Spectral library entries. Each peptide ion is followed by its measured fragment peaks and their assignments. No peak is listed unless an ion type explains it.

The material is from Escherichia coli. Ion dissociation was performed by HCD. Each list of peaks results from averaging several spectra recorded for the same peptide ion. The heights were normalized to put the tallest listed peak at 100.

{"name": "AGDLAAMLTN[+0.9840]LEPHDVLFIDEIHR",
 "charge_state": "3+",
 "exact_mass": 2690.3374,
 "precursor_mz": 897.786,
 "ms2": {"216.10": [15, "a3"], "244.09": [100, "b3"], "256.17": [14, "internal-LAA"], "286.14": [14, "internal-GDL"], "300.16": [20, "internal-DLA"], "329.18": [50, "a4"], "339.17": [10, "b4-H2O"], "357.18": [42, "b4"], "400.22": [24, "a5"], "425.26": [13, "y3"], "428.22": [37, "b5"], "499.25": [24, "b6"], "554.31": [37, "y4"], "630.29": [16, "b7"], "669.33": [24, "y5"], "745.89": [28, "y12(2+)"], "767.36": [17, "b15-NH3(2+)"], "782.42": [19, "y6"], "801.91": [16, "y13-NH3(2+)"], "929.49": [30, "y7"], "930.49": [35, "y7 M+1"], "975.00": [42, "y16(2+)"], "1031.54": [37, "y17(2+)"], "1042.57": [24, "y8"], "1043.57": [31, "y8 M+1"], "1097.06": [45, "y18(2+)"], "1132.59": [48, "y19(2+)"], "1141.64": [19, "y9"], "1168.11": [35, "y20(2+)"], "1256.66": [22, "y10"], "1257.67": [28, "y10 M+1"], "1490.79": [79, "y12"]}}
ID confidence: 99%